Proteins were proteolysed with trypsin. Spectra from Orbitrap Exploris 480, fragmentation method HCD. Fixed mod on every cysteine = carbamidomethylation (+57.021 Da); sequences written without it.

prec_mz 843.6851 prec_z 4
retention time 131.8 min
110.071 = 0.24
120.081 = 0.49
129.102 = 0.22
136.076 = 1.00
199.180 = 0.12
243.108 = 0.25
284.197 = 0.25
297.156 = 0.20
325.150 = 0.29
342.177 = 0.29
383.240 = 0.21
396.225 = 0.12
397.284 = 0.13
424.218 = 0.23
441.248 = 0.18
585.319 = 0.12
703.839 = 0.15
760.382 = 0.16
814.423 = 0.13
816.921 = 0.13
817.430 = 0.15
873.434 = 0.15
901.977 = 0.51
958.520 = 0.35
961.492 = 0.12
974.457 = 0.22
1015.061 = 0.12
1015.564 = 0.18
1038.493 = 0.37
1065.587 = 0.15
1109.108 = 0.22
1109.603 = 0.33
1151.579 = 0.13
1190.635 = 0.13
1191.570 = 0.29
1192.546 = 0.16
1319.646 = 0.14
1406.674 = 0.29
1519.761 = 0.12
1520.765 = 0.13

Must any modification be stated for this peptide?
Negative.

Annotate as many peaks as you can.
136.076 (imm Y), 901.977 (y16(2+)), 120.081 (imm F), 958.520 (y17(2+)), 1109.603 (y20(2+) iso1), 325.150 (b3-17), 342.177 (b3), 1406.674 (y12), 284.197 (LIG internal), 243.108 (b2), 110.071 (imm H), 424.218 (b4-17), 1109.108 (y20(2+)), 974.457 (b9-18), 129.102 (y1-18), 383.240 (y3), 1015.564 (y18(2+) iso1), 441.248 (b4), 760.382 (y13(2+)), 1065.587 (y19(2+)), 703.839 (y12(2+)), 817.430 (y14(2+) iso1), 1319.646 (y11), 814.423 (y7), 1190.635 (y21(2+)), 816.921 (y14(2+)), 397.284 (LIGL internal), 1520.765 (y13 iso1), 1519.761 (y13), 585.319 (y5), 961.492 (y8), 1015.061 (y18(2+))

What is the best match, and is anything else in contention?
QNVVFSSETYSTLIGLLLSKDDFTQAMHVK
Confidence: near certain, 99%

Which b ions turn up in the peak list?
b2, b3 and b4.